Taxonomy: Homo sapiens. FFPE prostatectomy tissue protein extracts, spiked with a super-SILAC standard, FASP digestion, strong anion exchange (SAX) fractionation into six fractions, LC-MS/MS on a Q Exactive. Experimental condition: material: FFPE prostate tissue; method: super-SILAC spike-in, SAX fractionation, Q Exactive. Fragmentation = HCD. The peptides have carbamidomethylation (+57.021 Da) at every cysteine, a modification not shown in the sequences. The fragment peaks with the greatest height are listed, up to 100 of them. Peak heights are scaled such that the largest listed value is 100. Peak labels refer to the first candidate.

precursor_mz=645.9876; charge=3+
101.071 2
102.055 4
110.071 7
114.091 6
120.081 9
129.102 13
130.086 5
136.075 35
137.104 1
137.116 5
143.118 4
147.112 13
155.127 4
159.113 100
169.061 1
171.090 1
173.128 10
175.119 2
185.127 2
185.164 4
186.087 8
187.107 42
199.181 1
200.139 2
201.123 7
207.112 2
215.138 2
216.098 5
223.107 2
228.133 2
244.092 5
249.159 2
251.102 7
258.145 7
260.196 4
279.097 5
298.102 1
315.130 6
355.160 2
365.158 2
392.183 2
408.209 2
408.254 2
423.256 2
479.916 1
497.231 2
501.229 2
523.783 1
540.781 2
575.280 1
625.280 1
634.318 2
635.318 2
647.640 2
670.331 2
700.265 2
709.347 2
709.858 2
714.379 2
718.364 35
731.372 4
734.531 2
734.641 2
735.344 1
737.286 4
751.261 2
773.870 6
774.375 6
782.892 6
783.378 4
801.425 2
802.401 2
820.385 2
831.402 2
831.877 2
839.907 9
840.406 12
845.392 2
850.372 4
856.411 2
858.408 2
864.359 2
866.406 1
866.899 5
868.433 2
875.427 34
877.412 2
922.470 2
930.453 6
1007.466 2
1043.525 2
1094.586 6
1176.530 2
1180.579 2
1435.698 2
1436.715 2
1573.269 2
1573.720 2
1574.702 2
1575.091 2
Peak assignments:
* 147.112 = y1 +K
* 260.196 = y2 +L
* 423.256 = y3 +Y
* 714.379 = y6 +AGY
* 930.453 = y8 +ES
* 1043.525 = y9 +L
* 634.318 = y11²⁺ +SH
* 718.364 = y13²⁺ +PA
* 782.892 = y14²⁺ +E
* 839.907 = y15²⁺ +N
* 875.427 = y16²⁺ +A
* 187.107 = b2 +SV
* 258.145 = b3 +A
* 501.229 = b5 +NE
* 129.102 = y1-H2O
* 130.086 = y1-NH3
* 709.347 = y13-H2O²⁺
* 709.858 = y13-NH3²⁺
* 773.870 = y14-H2O²⁺
* 774.375 = y14-NH3²⁺
* 831.402 = y15-NH3²⁺
* 866.899 = y16-NH3²⁺
* 355.160 = b4-NH3
* 159.113 = a2
* 186.087 = int AN
* 216.098 = int SAG
* 244.092 = int NE
* 315.130 = int ANE
* 102.055 = imm E
* 110.071 = imm H
* 136.075 = imm Y
* 840.406 = y15²⁺ 13C
Call: SVANEPASHLESAGYYLK
Conf.: 99%
Elemental formula: C86H130N22O29 | Monoisotopic mass: 1934.9374 Da | Precursor error: +1.8 ppm | Intensity explained: 69% | Order not shown by the fragments: S1-V2, P6-A7, S8-H9, E11-S12, A13-Y15